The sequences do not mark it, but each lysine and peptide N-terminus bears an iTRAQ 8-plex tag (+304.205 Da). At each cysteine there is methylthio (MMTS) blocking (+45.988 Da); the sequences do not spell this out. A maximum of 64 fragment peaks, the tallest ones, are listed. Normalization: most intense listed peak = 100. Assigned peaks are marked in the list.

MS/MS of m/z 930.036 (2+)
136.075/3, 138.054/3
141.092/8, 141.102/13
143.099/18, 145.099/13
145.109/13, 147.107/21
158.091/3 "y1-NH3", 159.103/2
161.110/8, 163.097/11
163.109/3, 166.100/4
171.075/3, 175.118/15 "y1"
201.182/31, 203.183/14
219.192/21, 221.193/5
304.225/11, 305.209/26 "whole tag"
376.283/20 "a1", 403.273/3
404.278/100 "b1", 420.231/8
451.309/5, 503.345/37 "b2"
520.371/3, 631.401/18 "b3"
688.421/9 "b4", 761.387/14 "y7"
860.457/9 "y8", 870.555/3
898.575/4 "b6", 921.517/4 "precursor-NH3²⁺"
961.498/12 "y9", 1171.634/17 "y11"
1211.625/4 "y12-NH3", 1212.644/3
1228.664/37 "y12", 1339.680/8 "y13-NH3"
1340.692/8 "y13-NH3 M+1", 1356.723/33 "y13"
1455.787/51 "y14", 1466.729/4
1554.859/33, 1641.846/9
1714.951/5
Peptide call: VVQGPITVGTQQATR (confident)
Share of listed intensity explained: 60%; Bond coverage: 8 of 14; Neutral mass: 1858.057 Da

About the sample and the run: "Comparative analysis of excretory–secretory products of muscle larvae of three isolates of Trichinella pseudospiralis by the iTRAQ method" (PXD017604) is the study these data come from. Sample origin: Trichinella pseudospiralis. Excretory-secretory products of muscle larvae from three geographic isolates of Trichinella pseudospiralis (Russia, USA, Australia) were compared by iTRAQ-based quantitative proteomics. Each isolate was labelled with two iTRAQ channels, and all six were pooled, so every run holds all isolates. Sample conditions: material: excretory-secretory products of muscle larvae; time: muscle larva stage; isolates mixed: USA, Australia, Russia (2 channels each). Proteolytic enzyme: trypsin. The experiment used Q Exactive as its mass spectrometer.